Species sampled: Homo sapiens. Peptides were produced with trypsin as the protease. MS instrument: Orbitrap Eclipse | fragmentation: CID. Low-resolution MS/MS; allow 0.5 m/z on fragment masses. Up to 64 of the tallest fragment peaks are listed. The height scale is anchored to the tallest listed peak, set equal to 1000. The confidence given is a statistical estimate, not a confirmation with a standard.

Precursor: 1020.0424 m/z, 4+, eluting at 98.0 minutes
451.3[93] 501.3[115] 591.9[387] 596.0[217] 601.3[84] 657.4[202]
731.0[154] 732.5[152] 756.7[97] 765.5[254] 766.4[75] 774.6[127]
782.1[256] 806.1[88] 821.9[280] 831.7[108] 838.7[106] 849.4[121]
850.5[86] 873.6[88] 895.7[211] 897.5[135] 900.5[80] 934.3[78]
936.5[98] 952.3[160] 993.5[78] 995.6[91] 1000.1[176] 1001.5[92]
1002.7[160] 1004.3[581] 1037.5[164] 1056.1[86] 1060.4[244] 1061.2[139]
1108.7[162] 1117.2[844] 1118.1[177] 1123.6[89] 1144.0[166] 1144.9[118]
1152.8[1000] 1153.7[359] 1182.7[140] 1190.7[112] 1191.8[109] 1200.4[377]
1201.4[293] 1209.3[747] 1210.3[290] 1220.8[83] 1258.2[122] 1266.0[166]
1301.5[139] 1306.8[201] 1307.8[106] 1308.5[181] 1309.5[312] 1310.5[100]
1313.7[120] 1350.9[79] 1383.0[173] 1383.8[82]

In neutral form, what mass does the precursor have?
The expression (m/z − 1.00728) × 4 evaluates to 4076.140 Da.

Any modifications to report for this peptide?
Yes. What should be reported: a TMTpro tag on the N-terminus, oxidation on M10 and a TMTpro tag on K31.

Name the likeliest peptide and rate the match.
[+304.2071]-LDTNTSTYLM[+15.9949]SLLANDTLNIVASDHRPFTTK[+304.2071] [secure]

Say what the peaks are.
1152.8 [y18(2+)], 1117.2 [y17(2+)], 1209.3 [y19(2+)], 1200.4 [b8 or y19-H2O(2+)], 1309.5 [y21(2+)], 782.1 [y11(2+)], 1060.4 [y16(2+)], 596.0 [y7(2+)], 895.7 [y13(2+)], 1383.0 [y22(2+)], 1266.0 [y20(2+)], 1037.5 [b7 or b16(2+)], 952.3 [y14(2+)], 1002.7 [y15(2+)], 732.5 [y10(2+)], 897.5 [y5], 1258.2 [b20(2+)], 849.4 [b5], 1313.7 [b9], 1190.7 [y7], 936.5 [b6], 451.3 [y1], 1220.8 [y30(3+)], 993.5 [y15-H2O(2+)]